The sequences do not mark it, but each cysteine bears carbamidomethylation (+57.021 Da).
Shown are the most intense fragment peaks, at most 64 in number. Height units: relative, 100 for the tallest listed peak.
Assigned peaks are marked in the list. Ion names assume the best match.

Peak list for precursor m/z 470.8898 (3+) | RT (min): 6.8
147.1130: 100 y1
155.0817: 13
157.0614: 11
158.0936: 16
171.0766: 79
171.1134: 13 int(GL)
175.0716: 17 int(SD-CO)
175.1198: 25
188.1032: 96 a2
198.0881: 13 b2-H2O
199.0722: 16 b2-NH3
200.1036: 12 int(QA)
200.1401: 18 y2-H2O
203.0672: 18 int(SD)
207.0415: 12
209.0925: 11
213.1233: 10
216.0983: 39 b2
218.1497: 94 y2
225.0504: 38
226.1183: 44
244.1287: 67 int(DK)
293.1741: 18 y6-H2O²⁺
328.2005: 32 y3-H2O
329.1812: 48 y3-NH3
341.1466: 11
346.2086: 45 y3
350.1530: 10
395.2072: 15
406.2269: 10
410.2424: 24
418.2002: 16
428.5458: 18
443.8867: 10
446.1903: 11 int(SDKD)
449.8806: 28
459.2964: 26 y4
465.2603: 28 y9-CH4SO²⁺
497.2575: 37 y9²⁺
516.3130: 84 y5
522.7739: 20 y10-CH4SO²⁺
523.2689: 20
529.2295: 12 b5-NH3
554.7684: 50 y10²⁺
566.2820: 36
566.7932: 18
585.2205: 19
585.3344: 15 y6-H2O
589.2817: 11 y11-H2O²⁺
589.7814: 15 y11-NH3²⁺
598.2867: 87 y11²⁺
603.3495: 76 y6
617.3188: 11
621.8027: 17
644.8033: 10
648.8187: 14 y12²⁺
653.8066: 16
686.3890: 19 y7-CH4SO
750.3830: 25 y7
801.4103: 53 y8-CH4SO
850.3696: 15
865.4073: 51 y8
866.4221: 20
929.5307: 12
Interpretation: NTSDKDM[+15.9949]SGLQAK [0.99]
Modifications: oxidation on M7 | Monoisotopic mass: 1409.6457 Da | Precursor mass error: +1.4 ppm | Share of listed intensity explained: 68% | Bond coverage: 12 of 12

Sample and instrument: The enzyme used for digestion was trypsin. Mass spectrometer Orbitrap Exploris 240, fragmentation HCD.